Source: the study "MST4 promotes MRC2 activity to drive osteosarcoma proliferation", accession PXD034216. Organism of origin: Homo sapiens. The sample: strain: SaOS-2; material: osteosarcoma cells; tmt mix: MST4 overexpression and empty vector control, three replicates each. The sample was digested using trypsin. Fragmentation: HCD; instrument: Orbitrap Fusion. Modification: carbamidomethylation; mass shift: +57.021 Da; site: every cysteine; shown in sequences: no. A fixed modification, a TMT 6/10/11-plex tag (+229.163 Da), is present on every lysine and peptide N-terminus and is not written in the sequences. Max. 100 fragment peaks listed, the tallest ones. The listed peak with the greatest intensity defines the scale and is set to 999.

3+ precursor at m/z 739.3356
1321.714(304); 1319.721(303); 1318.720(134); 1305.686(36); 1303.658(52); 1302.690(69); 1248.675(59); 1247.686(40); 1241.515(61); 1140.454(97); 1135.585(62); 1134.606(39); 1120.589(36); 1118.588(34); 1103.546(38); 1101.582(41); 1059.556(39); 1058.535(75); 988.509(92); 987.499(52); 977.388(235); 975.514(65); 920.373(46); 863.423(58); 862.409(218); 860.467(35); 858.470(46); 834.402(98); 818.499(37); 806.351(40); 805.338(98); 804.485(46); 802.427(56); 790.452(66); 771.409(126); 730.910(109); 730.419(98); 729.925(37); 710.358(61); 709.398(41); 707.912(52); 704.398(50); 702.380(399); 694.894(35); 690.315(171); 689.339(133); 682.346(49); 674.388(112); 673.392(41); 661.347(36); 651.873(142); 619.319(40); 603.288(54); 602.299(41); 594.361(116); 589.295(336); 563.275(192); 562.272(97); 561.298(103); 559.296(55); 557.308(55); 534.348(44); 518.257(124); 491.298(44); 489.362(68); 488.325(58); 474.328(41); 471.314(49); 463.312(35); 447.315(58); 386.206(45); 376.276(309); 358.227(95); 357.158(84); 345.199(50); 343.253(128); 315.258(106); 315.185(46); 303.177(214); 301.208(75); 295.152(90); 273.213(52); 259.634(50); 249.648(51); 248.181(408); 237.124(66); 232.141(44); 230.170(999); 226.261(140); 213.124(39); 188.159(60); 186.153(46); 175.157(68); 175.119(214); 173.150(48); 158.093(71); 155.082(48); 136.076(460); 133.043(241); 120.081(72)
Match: QCALCLTYGDDSANDAGR, high, 99%
Elemental formula: C86[13C]4H143N26[15N]O34S2
Bond coverage: 15 of 17
Source protein: Histone-lysine N-methyltransferase 2A (KMT2A, Q03164)
Position in protein: 1872-1889
Ions assigned: 175.119 (y1), 232.141 (y2), 303.177 (y3), 603.288 (y6), 690.315 (y7), 805.338 (y8), 920.373 (y9), 977.388 (y10), 1140.454 (y11), 1241.515 (y12), 358.227 (b1), 518.257 (b2), 589.295 (b3), 702.380 (b4), 862.409 (b5), 158.093 (y1-NH3), 1058.535 (b7-H2O), 561.298 (a3), 674.388 (a4), 133.043 (imm C(cam)), 136.076 (imm Y), 230.170 (cleaved tag)